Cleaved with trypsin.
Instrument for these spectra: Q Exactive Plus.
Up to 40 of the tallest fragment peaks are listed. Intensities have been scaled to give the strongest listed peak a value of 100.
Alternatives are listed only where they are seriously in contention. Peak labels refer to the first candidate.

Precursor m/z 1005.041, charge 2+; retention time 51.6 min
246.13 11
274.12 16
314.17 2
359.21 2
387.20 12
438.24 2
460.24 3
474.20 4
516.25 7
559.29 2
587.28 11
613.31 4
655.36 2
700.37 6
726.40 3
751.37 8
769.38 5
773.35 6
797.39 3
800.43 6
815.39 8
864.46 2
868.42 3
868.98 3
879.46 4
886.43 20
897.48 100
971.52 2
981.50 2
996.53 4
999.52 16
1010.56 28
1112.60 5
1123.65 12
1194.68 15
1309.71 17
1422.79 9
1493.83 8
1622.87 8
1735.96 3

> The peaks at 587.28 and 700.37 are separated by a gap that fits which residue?
Here the gap is 113.09, a match for leucine or isoleucine (L/I) with its residue mass of 113.08.

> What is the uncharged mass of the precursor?
Applying (m/z − 1.00728) × 2 yields 2008.067 Da.

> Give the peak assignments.
897.48 (y8), 1010.56 (y9), 886.43 (b8), 1309.71 (y12), 999.52 (b9), 274.12 (b2), 1194.68 (y11), 1123.65 (y10), 387.20 (b3), 246.13 (a2), 587.28 (b5), 1422.79 (y13), 815.39 (b7), 1622.87 (y15), 1493.83 (y14), 516.25 (b4), 700.37 (b6), 800.43 (y7), 1112.60 (b10), 996.53 (p-NH3++), 879.46 (y8-H2O), 868.42 (b8-H2O), 1735.96 (y16), 460.24 (y4), 797.39 (b7-H2O), 559.29 (a5), 314.17 (internal-IEA), 655.36 (y12++), 359.21 (a3), 981.50 (b9-H2O), 438.24 (internal-PPSR), 971.52 (a9)

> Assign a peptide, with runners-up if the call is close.
C[Carbamidomethyl]LIEALDAILPPSRPTDK
Probability correct: 0.99
Lower-ranked matches: n/a

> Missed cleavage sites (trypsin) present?
No, none.

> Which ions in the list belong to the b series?
b2, b3, b4, b5, b6, b7, b8, b9 and b10.